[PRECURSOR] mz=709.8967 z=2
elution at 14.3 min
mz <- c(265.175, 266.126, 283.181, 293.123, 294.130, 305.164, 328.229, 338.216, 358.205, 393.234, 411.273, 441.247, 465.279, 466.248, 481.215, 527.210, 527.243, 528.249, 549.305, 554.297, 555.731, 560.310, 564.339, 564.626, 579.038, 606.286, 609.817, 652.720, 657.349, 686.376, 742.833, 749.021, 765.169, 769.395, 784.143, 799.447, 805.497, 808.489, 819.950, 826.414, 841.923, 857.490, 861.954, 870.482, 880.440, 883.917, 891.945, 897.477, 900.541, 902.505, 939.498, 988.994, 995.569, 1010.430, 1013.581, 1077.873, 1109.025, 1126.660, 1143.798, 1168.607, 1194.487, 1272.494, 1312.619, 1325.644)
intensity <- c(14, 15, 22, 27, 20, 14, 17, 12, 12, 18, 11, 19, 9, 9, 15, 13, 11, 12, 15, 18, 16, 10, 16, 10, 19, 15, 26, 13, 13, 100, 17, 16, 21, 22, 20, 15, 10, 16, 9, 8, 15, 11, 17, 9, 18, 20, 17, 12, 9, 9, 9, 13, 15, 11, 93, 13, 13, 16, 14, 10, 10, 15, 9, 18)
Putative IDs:
1. YEILTIHNLFR [99%]
Modified residues: none
Elemental formula: C67H103N17O17
Monoisotopic mass: 1417.7718 Da
Precursor error: +5.0 ppm
Explained intensity: 26%
Backbone bonds with an ion: 5 of 10
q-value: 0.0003
Interpreted peaks: 305.164 (y(2)-NH3), 465.279 (int LTIH), 549.305 (y(4)), 686.376 (y(5)), 799.447 (y(6)), 870.482 (b(7)), 995.569 (y(8)-H2O), 1013.581 (y(8)), 1126.660 (y(9))

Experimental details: Proteins were cut into peptides with trypsin.